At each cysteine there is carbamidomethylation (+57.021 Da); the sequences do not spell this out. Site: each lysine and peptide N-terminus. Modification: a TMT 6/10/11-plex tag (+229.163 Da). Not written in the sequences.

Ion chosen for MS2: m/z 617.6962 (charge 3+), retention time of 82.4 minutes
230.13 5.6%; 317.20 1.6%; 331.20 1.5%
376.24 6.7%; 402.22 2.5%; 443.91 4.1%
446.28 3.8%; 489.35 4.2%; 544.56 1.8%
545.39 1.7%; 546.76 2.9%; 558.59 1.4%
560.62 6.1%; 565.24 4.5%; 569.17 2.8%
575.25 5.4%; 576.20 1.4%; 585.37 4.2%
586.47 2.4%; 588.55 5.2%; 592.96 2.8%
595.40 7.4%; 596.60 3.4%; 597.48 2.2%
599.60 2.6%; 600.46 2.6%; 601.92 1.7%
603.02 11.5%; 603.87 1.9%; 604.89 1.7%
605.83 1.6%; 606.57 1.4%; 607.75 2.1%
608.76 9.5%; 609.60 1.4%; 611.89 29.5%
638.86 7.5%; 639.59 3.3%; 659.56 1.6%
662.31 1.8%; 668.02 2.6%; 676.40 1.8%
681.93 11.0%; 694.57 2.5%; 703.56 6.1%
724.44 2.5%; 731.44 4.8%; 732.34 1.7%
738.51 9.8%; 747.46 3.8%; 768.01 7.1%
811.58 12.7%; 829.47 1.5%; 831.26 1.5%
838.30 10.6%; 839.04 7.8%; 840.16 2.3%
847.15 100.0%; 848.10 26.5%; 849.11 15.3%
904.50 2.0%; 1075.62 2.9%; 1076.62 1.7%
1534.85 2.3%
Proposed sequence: SEETSKNQIK
Conf.: 99%
Modifications: only the fixed ones
Calculated mass: 1850.0718 Da
Precursor error: -2.7 ppm
Intensity explained: 30%
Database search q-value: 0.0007
From protein: Ubiquitin-conjugating enzyme E2 K (Ube2k, A6JDD4)
Peak labels: 376.24 (y(1) +K); 489.35 (y(2) +I); 731.44 (y(4) +NQ); 588.55 (y(6)²⁺ +SK); 638.86 (y(7)²⁺ +T); 703.56 (y(8)²⁺ +E); 1534.85 (y(9) +E); 768.01 (y(9)²⁺); 317.20 (b(1) +S); 446.28 (b(2) +E); 575.25 (b(3) +E); 681.93 (b(8)²⁺); 738.51 (b(9)²⁺ +I); 600.46 (y(3)-NH3); 694.57 (y(8)-H2O²⁺); 608.76 (b(7)-H2O²⁺); 611.89 (precursor-H2O³⁺); 576.20 (b(3) 13C); 732.34 (y(4) 13C)

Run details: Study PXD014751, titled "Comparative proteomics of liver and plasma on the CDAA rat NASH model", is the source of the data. Species sampled: Rattus norvegicus. Sample conditions: strain: Han Wistar (RjHan:WI); time: 12 weeks on diet; diet: CDAA and CSAA animals mixed in one TMT plex. Digested with trypsin. Note that the data were acquired on Orbitrap Fusion Lumos with CID fragmentation. Fragment masses are of low resolution, good to about 0.5 m/z.